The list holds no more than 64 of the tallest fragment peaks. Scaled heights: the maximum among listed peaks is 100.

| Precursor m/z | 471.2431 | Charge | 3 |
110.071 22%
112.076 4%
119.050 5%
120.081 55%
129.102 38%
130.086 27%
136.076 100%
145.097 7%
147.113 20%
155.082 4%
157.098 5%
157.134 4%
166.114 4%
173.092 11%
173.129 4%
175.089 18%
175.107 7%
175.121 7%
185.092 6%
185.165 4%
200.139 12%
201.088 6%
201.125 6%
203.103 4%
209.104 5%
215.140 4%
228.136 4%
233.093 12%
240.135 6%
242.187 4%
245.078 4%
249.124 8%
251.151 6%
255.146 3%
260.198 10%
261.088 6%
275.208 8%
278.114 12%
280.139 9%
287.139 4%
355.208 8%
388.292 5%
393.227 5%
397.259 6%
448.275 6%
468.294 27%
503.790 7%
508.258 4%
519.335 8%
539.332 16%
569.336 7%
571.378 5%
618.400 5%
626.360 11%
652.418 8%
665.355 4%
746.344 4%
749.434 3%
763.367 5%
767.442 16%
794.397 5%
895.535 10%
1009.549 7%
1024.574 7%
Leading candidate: TTAEN[+0.9840]EFVMLKK (95%)
Error: +0.7 ppm
Explained intensity: 28%
Cleavages seen: 7 of 11
Protein match: Keratin, type II cytoskeletal 5 (KRT5, P13647)
Species: Homo sapiens
Residues whose order the peaks leave open: A3-E4, N5-F7
Assigned peaks: 120.081 = immonium F | 129.102 = y1-H2O | 130.086 = y1-NH3 | 147.113 = y1 | 175.107 = a2 | 185.092 = b2-H2O | 203.103 = b2 | 275.208 = y2 | 388.292 = y3 | 519.335 = y4 | 618.400 = y5 | 1009.549 = y8

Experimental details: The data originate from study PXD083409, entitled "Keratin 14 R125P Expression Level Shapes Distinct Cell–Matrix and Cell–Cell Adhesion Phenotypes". The biological material was derived from Homo sapiens. The study asks how the expression level of the dominant keratin 14 R125P mutation, which causes epidermolysis bullosa simplex, reshapes the adhesome and matrisome. Integrin adhesion complexes were isolated from isogenic human keratinocyte lines expressing defined ratios of wild-type and mutant K14 and quantified by label-free spectral-count proteomics. Sample details: material: integrin adhesion complexes from keratinocytes; time: 72 h culture; extract: DTBP-crosslinked integrin adhesion complex isolation, in-gel trypsin digestion. Enzyme used for proteolysis: trypsin. The instrument was Q Exactive HF.